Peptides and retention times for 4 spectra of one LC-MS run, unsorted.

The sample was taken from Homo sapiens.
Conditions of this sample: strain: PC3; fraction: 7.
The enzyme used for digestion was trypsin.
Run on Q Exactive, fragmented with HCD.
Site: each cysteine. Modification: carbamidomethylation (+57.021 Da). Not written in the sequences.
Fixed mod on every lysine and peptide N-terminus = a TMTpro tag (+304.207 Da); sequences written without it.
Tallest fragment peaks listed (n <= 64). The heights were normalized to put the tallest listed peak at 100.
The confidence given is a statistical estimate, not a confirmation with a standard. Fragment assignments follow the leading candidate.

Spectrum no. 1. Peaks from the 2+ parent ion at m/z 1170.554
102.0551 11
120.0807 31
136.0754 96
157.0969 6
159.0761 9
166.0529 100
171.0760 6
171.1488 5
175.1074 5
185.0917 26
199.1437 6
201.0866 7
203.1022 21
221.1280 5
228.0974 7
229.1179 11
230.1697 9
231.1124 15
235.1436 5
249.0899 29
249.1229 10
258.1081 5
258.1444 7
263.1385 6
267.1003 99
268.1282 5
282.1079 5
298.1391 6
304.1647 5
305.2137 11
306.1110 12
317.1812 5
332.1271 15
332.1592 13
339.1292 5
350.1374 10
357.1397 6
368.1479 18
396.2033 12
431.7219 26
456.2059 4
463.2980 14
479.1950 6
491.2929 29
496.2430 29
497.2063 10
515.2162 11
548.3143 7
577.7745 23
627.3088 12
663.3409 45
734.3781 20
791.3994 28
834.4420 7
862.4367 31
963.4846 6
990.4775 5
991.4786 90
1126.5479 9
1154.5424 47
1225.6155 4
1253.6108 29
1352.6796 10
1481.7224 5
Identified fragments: 166.0529: y1, 267.1003: y2, 368.1479: y3, 515.2162: y4, 491.2929: b1, 548.3143: b2, 663.3409: b3, 734.3781: b4, 791.3994: b5, 862.4367: b6, 991.4786: b7, 1154.5424: b8, 1253.6108: b9, 1352.6796: b10, 1481.7224: b11, 203.1022: y2-CH4SO, 249.0899: y2-H2O, 350.1374: y3-H2O, 497.2063: y4-H2O, 463.2980: a1, 834.4420: a6, 963.4846: a7, 1126.5479: a8, 1225.6155: a9, 157.0969: int. GV, 159.0761: int. TG, 171.1488: int. VV-CO, 199.1437: int. VV, 201.0866: int. AE, 221.1280: int. FT-CO, 229.1179: int. VE, 231.1124: int. FT-H2O, 235.1436: int. YV-CO, 249.1229: int. FT, 258.1081: int. GAE, 258.1444: int. TGV, 263.1385: int. YV, 304.1647: int. GVF, 102.0551: imm(E), 120.0807: imm(F), 136.0754: imm(Y), 305.2137: cleaved tag
Putative IDs: {"WGDAGAEYVVESTGVFTTM[Oxidation]": 0.99}
Elution time: 73.8 minutes

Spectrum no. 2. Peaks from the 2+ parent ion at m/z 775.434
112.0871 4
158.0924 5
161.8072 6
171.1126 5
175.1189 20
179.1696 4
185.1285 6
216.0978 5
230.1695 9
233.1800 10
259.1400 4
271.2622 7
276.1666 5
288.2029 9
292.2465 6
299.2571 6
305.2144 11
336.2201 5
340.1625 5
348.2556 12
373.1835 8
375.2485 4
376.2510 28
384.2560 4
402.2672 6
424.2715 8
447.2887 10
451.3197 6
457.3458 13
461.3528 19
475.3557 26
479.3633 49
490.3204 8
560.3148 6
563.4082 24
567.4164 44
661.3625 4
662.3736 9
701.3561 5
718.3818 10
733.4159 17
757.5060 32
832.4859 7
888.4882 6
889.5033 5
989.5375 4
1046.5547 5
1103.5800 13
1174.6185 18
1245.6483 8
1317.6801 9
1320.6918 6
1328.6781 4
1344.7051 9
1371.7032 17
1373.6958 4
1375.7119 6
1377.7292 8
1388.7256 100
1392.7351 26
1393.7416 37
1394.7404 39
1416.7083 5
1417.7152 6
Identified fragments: 175.1189: y1, 276.1666: y2, 560.3148: y5, 661.3625: y6, 718.3818: y7, 888.4882: y9, 989.5375: y10, 1046.5547: y11, 1103.5800: y12, 1174.6185: y13, 376.2510: b1, 447.2887: b2, 662.3736: b5, 733.4159: b6, 832.4859: b7, 889.5033: b8, 158.0924: y1-NH3, 259.1400: y2-NH3, 373.1835: y3-NH3, 701.3561: y7-NH3, 348.2556: a1, 216.0978: int. GGT, 112.0871: imm(R-NH3), 305.2144: cleaved tag
Putative IDs: {"AAGGTAVGTGLNTR": 0.99}
Elution time: 34.5 minutes

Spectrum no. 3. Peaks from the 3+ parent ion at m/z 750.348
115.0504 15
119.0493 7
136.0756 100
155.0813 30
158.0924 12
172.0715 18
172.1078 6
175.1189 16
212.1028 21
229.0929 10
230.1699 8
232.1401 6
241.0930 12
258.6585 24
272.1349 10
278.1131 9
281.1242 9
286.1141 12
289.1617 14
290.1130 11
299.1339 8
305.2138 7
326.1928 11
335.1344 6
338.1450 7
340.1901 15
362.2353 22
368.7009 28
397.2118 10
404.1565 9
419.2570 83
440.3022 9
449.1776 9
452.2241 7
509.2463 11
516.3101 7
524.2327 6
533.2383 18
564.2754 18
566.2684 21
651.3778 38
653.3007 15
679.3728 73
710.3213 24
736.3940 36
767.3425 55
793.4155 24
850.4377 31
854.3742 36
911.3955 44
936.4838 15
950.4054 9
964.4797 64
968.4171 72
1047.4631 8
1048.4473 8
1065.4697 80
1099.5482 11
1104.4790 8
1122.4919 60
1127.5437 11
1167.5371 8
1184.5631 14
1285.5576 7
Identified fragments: 175.1189: y1, 232.1401: y2, 289.1617: y3, 452.2241: y4, 509.2463: y5, 566.2684: y6, 653.3007: y7, 710.3213: y8, 767.3425: y9, 854.3742: y10, 911.3955: y11, 968.4171: y12, 1065.4697: y13, 533.2383: y13(2+), 1122.4919: y14, 1285.5576: y15, 362.2353: b1, 419.2570: b2, 516.3101: b3, 679.3728: b4, 736.3940: b5, 793.4155: b6, 850.4377: b7, 964.4797: b8, 1127.5437: b9, 1184.5631: b10, 158.0924: y1-NH3, 272.1349: y3-NH3, 950.4054: y12-H2O, 1047.4631: y13-H2O, 1048.4473: y13-NH3, 524.2327: y13-H2O(2+), 1104.4790: y14-H2O, 1167.5371: b10-NH3, 651.3778: a4, 936.4838: a8, 1099.5482: a9, 115.0504: int. GG, 155.0813: int. GP, 172.0715: int. GN, 212.1028: int. GPG, 229.0929: int. GGN, 278.1131: int. NY, 286.1141: int. GGGN, 299.1339: int. PGGS, 335.1344: int. GNY, 136.0756: imm(Y), 305.2138: cleaved tag
Putative IDs: {"GGPYGGGNYGPGGSGGSGGYGGR": 0.99}
Elution time: 36.8 minutes

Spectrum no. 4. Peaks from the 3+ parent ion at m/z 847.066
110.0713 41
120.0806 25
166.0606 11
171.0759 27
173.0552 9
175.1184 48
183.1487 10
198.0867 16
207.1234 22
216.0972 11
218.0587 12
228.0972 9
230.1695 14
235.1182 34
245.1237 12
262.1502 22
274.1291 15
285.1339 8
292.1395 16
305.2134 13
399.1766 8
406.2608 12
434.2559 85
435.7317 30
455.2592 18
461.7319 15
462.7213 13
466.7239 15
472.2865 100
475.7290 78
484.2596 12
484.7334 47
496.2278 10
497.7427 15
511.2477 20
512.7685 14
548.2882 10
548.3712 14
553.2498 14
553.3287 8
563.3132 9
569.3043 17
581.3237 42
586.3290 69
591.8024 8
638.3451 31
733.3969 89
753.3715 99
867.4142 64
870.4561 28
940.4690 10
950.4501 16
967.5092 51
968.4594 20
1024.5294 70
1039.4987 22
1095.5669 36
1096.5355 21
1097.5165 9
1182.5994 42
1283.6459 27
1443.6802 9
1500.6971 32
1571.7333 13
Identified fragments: 175.1184: y1, 262.1502: y2, 472.2865: y4, 586.3290: y5, 733.3969: y6, 870.4561: y7, 435.7317: y7(2+), 967.5092: y8, 484.2596: y8(2+), 1024.5294: y9, 512.7685: y9(2+), 1095.5669: y10, 548.2882: y10(2+), 1182.5994: y11, 591.8024: y11(2+), 1283.6459: y12, 1443.6802: y13, 1500.6971: y14, 1571.7333: y15, 434.2559: b1, 581.3237: b2, 638.3451: b3, 753.3715: b4, 867.4142: b5, 968.4594: b6, 1039.4987: b7, 245.1237: y2-NH3, 455.2592: y4-NH3, 569.3043: y5-NH3, 563.3132: b2-H2O, 950.4501: b6-H2O, 406.2608: a1, 553.3287: a2, 940.4690: a6, 173.0552: int. GD, 198.0867: int. NT-H2O, 207.1234: int. PH-CO, 216.0972: int. NT, 218.0587: int. GC, 235.1182: int. PH, 285.1339: int. HF, 292.1395: int. GPH, 399.1766: int. HFN, 496.2278: int. PHFN, 110.0713: imm(H), 120.0806: imm(F), 305.2134: cleaved tag
Putative IDs: {"EFGDNTAGCTSAGPHFNPLSR": 0.99}
Elution time: 46.9 minutes